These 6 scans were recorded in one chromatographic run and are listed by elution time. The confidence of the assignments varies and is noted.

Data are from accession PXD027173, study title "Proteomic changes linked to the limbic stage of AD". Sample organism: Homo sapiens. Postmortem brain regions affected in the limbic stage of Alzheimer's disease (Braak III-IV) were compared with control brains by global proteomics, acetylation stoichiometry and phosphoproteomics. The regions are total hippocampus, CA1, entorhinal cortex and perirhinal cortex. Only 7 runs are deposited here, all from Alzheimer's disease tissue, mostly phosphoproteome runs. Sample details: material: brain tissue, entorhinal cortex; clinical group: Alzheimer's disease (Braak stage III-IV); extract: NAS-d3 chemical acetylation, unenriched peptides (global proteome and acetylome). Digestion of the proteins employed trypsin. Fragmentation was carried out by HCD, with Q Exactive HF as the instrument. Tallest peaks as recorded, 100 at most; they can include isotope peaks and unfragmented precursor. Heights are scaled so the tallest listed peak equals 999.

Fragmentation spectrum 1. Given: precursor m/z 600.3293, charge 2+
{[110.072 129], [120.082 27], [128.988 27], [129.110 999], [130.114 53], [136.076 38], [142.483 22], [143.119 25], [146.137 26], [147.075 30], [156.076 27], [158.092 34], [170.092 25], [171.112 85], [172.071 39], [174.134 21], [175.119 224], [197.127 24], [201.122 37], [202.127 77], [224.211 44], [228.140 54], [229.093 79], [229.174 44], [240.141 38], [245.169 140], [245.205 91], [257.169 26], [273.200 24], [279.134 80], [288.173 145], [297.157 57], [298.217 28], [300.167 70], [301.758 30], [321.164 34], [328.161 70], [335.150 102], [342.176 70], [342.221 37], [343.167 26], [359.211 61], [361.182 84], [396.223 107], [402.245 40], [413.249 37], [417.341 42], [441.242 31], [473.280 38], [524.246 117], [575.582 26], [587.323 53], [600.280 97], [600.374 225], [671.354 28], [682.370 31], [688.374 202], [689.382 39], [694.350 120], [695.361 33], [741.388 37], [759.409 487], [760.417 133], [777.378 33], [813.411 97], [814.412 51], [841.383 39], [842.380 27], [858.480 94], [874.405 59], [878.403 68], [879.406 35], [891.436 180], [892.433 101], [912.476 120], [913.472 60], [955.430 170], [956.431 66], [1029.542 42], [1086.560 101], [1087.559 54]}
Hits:
* IGGNVATNAGGLR 99%
Precursor mass error: +1.8 ppm
Marked peaks:
a2 143.119
y1-17 158.092
b2 171.112
y1 175.119
internal GGN 229.093
internal GGNV 328.161
b4 342.176
y4 402.245
a5 413.249
b5 441.242
y5 473.280
y6 587.323
y7-17 671.354
y7 688.374
y7 M+1 689.382
y8-18 741.388
y8 759.409
y8 M+1 760.417
y9 858.480
y11 1029.542
y12 1086.560
y12 M+1 1087.559

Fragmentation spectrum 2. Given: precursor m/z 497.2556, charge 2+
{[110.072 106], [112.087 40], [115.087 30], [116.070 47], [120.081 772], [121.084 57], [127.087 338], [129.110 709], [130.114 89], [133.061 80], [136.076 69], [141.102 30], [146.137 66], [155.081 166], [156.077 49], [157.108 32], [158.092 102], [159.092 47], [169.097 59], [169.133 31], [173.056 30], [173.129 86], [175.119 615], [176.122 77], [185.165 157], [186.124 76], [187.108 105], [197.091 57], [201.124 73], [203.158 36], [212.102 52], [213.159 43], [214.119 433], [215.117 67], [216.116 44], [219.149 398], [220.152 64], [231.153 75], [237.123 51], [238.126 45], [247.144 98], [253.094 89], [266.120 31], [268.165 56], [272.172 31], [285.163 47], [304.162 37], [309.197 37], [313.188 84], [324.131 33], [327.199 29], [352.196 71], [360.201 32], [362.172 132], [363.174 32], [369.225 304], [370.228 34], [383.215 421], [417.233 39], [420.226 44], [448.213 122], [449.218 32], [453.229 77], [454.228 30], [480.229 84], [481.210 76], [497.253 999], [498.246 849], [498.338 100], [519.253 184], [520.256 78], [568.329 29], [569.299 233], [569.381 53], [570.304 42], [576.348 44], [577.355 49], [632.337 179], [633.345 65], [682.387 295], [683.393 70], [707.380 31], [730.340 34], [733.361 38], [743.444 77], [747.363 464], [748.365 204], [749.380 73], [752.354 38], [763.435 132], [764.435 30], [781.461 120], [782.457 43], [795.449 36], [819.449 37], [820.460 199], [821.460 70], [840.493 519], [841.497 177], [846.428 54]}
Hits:
* FVDLAGSER 99%
Precursor mass error: +4.0 ppm
Marked peaks:
R-17 immonium 112.087
F immonium 120.081
F immonium M+1 121.084
y1-18 157.108
y1-17 158.092
y1 175.119
y1 M+1 176.122
a2 219.149
a2 M+1 220.152
b2 247.144
y2 304.162
b3 362.172
b3 M+1 363.174
y4 448.213
y4 M+1 449.218
parent^2 497.253
y5 519.253
y5 M+1 520.256
y6 632.337
y6 M+1 633.345
y7-17 730.340
y7 747.363
y7 M+1 748.365
y8 846.428

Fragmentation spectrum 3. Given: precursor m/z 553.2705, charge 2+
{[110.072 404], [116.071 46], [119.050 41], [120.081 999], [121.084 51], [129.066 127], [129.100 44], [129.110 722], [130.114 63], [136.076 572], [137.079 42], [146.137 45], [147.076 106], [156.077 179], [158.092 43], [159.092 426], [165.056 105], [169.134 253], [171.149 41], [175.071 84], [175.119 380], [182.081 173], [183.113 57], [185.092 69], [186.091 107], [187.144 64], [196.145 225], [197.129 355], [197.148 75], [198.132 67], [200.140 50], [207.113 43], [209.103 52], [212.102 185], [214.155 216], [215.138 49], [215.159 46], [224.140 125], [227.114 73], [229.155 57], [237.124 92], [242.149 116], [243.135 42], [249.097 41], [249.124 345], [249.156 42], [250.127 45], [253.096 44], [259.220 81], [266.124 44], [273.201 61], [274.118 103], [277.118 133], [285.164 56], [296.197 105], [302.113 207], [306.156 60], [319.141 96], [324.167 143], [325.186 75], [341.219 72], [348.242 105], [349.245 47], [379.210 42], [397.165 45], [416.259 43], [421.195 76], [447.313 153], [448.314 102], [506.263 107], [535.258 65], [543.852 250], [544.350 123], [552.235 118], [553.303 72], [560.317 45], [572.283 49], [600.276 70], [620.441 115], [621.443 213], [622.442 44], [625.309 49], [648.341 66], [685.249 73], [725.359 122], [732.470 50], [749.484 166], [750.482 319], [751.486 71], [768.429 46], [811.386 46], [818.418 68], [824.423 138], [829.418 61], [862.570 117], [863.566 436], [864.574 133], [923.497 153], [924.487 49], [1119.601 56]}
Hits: no confident match

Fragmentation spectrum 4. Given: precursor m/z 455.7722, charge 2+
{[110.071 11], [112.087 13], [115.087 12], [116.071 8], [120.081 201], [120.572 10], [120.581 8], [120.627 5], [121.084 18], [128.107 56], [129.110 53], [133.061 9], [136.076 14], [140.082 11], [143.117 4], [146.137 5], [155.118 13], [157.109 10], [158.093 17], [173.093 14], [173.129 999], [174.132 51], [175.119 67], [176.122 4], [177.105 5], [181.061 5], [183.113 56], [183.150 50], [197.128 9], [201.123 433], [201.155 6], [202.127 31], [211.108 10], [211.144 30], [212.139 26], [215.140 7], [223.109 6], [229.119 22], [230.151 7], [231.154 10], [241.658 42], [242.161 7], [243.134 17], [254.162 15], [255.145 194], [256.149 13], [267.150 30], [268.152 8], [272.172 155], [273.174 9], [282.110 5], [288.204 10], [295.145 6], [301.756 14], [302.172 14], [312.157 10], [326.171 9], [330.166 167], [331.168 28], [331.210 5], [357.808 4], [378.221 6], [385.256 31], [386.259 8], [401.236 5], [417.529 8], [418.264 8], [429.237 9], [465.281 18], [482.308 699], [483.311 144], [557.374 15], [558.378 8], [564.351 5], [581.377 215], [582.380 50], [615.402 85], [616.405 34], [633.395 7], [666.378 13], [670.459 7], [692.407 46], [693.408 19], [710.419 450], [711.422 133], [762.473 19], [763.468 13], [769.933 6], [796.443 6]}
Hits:
* SIEVPIPR 99%
Precursor mass error: +1.6 ppm
Marked peaks:
R-17 immonium 112.087
y1-18 157.109
y1-17 158.093
a2 173.129
a2 M+1 174.132
y1 175.119
y1 M+1 176.122
b2-18 183.113
internal PI-28 183.150
internal VP 197.128
b2 201.123
b2 M+1 202.127
internal EV-18 211.108
internal PI 211.144
internal IE-28 215.140
internal EV 229.119
y4^2 241.658
y4^2 M+1 242.161
internal IE 243.134
y2-18 254.162
y2-17 255.145
y2-17 M+1 256.149
y2 272.172
y2 M+1 273.174
a3 302.172
b3-18 312.157
internal EVP 326.171
b3 330.166
b3 M+1 331.168
y3 385.256
y3 M+1 386.259
b4 429.237
y4-17 465.281
y4 482.308
y4 M+1 483.311
y5-17 564.351
y5 581.377
y5 M+1 582.380
y6-18 692.407
y6-18 M+1 693.408
y6 710.419
y6 M+1 711.422

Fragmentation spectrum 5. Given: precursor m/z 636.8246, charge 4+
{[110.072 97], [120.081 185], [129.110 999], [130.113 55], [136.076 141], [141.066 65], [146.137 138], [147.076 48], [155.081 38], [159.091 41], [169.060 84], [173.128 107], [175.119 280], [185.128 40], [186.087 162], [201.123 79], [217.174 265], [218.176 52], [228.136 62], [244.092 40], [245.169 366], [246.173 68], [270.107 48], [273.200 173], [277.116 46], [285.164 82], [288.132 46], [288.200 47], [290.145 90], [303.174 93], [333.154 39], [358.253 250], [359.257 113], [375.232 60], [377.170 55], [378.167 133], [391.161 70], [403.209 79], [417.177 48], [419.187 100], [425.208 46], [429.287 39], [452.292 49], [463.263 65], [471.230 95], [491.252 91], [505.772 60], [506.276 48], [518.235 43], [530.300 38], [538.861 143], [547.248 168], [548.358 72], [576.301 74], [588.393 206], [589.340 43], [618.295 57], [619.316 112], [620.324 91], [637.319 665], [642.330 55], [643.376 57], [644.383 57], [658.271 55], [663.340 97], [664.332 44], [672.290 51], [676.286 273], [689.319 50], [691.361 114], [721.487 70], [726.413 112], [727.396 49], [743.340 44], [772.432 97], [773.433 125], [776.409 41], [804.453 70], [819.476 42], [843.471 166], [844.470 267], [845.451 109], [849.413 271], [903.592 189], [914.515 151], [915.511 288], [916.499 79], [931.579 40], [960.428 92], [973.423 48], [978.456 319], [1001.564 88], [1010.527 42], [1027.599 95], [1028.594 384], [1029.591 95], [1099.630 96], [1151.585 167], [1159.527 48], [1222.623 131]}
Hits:
* NANVNLSNKSGLT[+79.9663]PLHLAAQEDR with an M+2 precursor 30%
* NANVNLS[+79.9663]NKSGLTPLHLAAQEDR with an M+2 precursor 10%
* something unlisted 60%
Marked peaks for the leading candidate:
H immonium 110.072
b2-17 169.060
y1 175.119
b2 186.087
y2 290.145
y3 419.187
y4 547.248
y5 618.295
b18^3 642.330
y6-17 672.290
y6 689.319
y15-18^2 849.413

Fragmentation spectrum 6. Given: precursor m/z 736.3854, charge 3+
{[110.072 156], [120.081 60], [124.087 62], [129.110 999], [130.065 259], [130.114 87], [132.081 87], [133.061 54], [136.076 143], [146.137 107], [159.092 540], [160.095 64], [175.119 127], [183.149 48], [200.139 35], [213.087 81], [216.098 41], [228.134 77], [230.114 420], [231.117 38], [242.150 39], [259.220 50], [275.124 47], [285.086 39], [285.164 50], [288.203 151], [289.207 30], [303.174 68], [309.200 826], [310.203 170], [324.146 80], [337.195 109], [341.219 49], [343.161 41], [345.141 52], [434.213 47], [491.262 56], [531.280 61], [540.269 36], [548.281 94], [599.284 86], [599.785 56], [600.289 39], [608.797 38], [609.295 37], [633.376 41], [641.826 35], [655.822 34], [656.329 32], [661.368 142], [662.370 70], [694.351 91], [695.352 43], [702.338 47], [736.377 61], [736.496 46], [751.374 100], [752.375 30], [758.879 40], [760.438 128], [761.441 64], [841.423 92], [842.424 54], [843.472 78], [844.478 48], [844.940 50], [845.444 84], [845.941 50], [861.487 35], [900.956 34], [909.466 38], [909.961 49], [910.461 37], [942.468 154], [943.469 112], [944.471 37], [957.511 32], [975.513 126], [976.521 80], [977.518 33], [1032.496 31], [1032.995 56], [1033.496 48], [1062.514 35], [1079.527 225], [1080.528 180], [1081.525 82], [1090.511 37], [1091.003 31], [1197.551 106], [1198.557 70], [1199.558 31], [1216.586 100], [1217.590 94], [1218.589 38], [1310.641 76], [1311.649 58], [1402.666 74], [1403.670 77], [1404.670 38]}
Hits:
* YALNHPDTVEGLVLINIDPN 80%
* something unlisted 20%
Marked peaks:
H immonium 110.072
y1 133.061
Y immonium 136.076
y2-17 213.087
y2 230.114
y2 M+1 231.117
y3 345.141
b12^2 655.822
b12^2 M+1 656.329
b11 1197.551
b11 M+1 1198.557
b11 M+2 1199.558
b12 1310.641
b12 M+1 1311.649